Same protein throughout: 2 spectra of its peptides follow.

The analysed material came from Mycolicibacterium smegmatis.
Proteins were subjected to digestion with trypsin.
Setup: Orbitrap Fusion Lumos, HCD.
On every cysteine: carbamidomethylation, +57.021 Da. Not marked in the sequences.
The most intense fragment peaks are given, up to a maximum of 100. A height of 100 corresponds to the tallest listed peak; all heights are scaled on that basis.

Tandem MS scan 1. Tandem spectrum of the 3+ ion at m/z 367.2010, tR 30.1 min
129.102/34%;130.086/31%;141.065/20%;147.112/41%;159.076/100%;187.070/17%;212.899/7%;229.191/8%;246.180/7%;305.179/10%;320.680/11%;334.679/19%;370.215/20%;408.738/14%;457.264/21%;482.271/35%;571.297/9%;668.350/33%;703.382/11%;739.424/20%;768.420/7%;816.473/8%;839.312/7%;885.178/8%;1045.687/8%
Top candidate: DAPIRDWVK (99%)
Annotation:
ion	m/z
y1-H2O	129.10
y1-NH3	130.09
y1	147.11
a2	159.08
b2	187.07
y2	246.18
y7+++	305.18
y6++	408.74
y7++	457.26
internal PIRD	482.27
internal IRDW	571.30
internal PIRDW	668.35
y5	703.38
y6	816.47

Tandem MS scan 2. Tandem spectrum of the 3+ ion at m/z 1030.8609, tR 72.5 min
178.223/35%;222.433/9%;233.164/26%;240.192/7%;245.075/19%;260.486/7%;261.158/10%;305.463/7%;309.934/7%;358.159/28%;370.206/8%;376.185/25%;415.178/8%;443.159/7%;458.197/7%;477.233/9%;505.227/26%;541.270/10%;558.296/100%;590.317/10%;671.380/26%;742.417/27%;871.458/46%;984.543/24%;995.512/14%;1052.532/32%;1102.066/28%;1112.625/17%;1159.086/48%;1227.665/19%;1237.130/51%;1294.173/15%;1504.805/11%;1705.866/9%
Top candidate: LFDELGVNVNNGLSDLYDKIEALPASQR (99%)
Annotation:
ion	m/z
a2	233.16
internal DE	245.08
b2	261.16
internal DEL	358.16
internal GVNV	370.21
b3	376.19
internal DELG	415.18
a4	477.23
b4	505.23
y5-NH3	541.27
y5	558.30
y6	671.38
y7	742.42
y8	871.46
y9	984.54
y18++	995.51
y19++	1052.53
y20++	1102.07
y21++	1159.09
y11	1227.67
y23++	1237.13
y15	1705.87

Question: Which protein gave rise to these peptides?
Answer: Isocitrate dehydrogenase [NADP] (MSMEG_1654, A0QSZ3).

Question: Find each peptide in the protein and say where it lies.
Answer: LFDELGVNVNNGLSDLYDKIEALPASQR (287-314), DAPIRDWVK (466-474).

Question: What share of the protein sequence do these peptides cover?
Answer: Coverage 5% (37/743 residues).